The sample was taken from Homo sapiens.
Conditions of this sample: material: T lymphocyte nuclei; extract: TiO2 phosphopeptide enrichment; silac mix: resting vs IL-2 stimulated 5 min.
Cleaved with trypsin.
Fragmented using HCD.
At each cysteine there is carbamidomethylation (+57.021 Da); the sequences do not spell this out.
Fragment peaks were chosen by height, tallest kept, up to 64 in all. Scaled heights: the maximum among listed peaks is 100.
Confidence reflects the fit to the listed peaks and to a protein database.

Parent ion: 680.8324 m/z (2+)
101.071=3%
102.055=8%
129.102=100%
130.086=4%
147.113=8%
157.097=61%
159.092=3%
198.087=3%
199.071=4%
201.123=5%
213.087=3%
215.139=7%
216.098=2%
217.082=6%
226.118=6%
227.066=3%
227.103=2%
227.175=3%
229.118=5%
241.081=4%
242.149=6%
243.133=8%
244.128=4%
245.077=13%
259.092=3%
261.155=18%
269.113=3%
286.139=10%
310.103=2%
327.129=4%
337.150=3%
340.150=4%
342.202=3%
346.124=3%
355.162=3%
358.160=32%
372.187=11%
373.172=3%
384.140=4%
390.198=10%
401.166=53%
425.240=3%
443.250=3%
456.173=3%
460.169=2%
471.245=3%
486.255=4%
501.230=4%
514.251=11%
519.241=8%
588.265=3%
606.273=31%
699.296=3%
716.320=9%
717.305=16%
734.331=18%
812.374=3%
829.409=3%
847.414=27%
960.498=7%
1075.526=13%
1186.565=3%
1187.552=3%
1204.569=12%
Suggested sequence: [+43.0058]-IEDLLQSEENK, firm, 99%
Mods: carbamylation on the N-terminus
Explained intensity: 90%
Cleavages seen: 10 of 10
Taxon: Homo sapiens
Residues the ladder does not order: none
Fragment annotation: 147.11 [y1], 261.16 [y2], 390.20 [y3], 519.24 [y4], 606.27 [y5], 734.33 [y6], 847.41 [y7], 960.50 [y8], 1075.53 [y9], 1204.57 [y10], 157.10 [b1], 286.14 [b2], 401.17 [b3], 514.25 [b4], 130.09 [y1-NH3], 244.13 [y2-NH3], 372.19 [y3-H2O], 501.23 [y4-H2O], 588.27 [y5-H2O], 716.32 [y6-H2O], 717.31 [y6-NH3], 829.41 [y7-H2O], 1186.57 [y10-H2O], 1187.55 [y10-NH3], 129.10 [a1], 373.17 [a3], 486.26 [a4], 198.09 [internal-QS-H2O], 199.07 [internal-SE-H2O], 201.12 [internal-DL-CO], 216.10 [internal-QS], 217.08 [internal-SE], 227.07 [internal-ED-H2O], 227.18 [internal-LL], 229.12 [internal-DL], 241.08 [internal-EE-H2O], 242.15 [internal-LQ], 245.08 [internal-ED], 259.09 [internal-EE], 340.15 [internal-EDL-H2O], 342.20 [internal-DLL], 346.12 [internal-SEE], 358.16 [internal-EDL], 460.17 [internal-SEEN], 471.25 [internal-EDLL], 101.07 [immonium Q], 102.06 [immonium E]